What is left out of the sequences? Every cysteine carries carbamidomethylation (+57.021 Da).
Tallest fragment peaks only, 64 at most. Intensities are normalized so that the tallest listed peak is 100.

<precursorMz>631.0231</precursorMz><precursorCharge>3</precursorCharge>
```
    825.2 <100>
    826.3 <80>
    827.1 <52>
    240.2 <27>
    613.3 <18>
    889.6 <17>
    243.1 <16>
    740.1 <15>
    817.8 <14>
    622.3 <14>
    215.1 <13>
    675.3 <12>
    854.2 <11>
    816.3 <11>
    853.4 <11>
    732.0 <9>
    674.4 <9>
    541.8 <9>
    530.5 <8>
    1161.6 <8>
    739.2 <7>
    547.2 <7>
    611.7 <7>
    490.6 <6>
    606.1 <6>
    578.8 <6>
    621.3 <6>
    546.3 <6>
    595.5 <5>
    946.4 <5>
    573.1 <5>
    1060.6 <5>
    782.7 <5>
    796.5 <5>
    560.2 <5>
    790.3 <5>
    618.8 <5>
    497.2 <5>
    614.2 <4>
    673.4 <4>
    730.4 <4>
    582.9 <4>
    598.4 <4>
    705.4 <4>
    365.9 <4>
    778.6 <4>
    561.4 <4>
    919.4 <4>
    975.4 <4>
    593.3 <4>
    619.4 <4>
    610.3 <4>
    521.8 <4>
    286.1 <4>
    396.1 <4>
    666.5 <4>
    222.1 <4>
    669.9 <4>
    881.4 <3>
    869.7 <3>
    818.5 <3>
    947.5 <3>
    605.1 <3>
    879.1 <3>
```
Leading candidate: LEGELALADK(+6)DVAAK(+6)DSK(+6)
Est. probability: 0.99
Mods: a heavy SILAC label on K10, a heavy SILAC label on K15 and a heavy SILAC label on K18 | Calculated mass: 1890.0444 Da | Precursor error: +1.6 ppm | Matched intensity: 42% | Bonds covered: 8 of 17 | Protein's organism: Mus musculus
Interpreted peaks:
215.1,a2
222.1,y2-H2O
240.2,y2
243.1,b2
613.3,b6
614.2,b6 M+1
622.3,b12-H2O^2 or b12-NH3^2
675.3,y13^2
730.4,y7
732.0,y14^2
796.5,y15^2
816.3,y16-H2O^2 or y16-NH3^2
817.8,b16-H2O^2 or b16-NH3^2
825.2,y16^2
889.6,y17^2
1161.6,b11

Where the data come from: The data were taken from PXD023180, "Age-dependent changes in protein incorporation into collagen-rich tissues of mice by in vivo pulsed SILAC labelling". The sample was prepared from Mus musculus. Sample details: treatment: pulsed SILAC heavy lysine diet. Enzymatic digestion was performed using trypsin. Fragmentation used: CID. Fragment masses are of low resolution, good to about 0.5 m/z.